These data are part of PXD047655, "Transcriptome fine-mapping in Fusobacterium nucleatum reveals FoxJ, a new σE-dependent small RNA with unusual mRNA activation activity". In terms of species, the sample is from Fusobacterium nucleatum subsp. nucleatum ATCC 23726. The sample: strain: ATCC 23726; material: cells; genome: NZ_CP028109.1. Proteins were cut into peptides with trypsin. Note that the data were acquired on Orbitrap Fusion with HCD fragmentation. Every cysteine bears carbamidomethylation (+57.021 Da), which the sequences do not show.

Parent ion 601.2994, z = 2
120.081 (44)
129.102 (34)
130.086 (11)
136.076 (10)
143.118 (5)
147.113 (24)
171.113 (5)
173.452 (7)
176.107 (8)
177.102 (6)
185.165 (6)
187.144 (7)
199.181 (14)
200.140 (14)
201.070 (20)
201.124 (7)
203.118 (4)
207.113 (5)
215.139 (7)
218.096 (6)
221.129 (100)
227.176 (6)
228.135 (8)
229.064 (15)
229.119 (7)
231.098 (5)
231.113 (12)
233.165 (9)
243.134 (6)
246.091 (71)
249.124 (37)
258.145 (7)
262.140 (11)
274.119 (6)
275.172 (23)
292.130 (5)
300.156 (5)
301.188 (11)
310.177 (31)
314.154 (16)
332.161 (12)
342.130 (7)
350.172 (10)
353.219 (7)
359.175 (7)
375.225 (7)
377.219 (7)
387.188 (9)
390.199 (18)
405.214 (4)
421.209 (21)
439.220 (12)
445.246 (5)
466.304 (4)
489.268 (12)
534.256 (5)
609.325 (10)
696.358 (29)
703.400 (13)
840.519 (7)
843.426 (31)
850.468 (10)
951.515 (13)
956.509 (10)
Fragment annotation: [(147.113, "y1"), (310.177, "y2"), (439.220, "y3"), (609.325, "y5"), (696.358, "y6"), (843.426, "y7"), (956.509, "y8"), (246.091, "b2"), (359.175, "b3"), (129.102, "y1-H2O"), (130.086, "y1-NH3"), (421.209, "y3-H2O"), (229.064, "b2-NH3"), (218.096, "a2"), (258.145, "int(SGI)"), (274.119, "int(FSG-H2O)"), (292.130, "int(FSG)"), (300.156, "int(GIE)"), (387.188, "int(SGIE)"), (405.214, "int(IFSG)"), (120.081, "immonium F"), (136.076, "immonium Y")]
Possible sequences: {"MNIFSGIEYK": 0.99}
Chemical formula: C55H84N12O16S | Calculated mass: 1200.5849 Da | Bonds covered: 7 of 9 | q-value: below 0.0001 | Protein: UDP-N-acetylmuramoyl-L-alanyl-D-glutamate--2,6-diaminopimelate ligase (murE, Q8R635) | Protein positions: 1-10 | Organism: Fusobacterium nucleatum | Precursor neutral mass: 1200.584 Da | Residues whose order the peaks leave open: M1-N2, G6-I7
Looks chimeric with: TFTFTLVDGAK, 2+, precursor 600.32. Ions: b2 249.124, y3 275.172, b3 350.172, y4 390.199, y5 489.268, y7 703.400, y8 850.468, y9 951.515